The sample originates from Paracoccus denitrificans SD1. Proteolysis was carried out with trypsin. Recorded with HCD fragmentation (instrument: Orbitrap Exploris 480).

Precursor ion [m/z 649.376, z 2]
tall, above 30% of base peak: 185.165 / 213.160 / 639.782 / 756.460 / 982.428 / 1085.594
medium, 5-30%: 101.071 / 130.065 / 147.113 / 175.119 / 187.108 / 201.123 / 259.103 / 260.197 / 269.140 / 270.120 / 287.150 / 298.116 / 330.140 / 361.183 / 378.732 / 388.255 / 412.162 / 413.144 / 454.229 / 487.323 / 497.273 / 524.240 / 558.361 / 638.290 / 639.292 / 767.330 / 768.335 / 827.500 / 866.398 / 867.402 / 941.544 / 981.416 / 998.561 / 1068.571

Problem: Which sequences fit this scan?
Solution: {"VLSGNAPTAVQLK": "99%"}

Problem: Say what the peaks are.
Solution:
101.071 → Imm-Q
147.113 → y1
185.165 → a2
201.123 → int. LS
213.160 → b2
259.103 → int. SGN
260.197 → y2
330.140 → int. SGNA
378.732 → y7++
388.255 → y3
454.229 → b5-NH3
487.323 → y4
497.273 → int. PTAVQ
558.361 → y5
756.460 → y7
827.500 → y8
941.544 → y9
998.561 → y10
1068.571 → y11-NH3
1085.594 → y11
Probable co-eluting peptide: QWDVENYGER, 2+, precursor 648.29. Ions: y1 175.119, y3 361.183, y5 638.290, y6 767.330, y7 866.398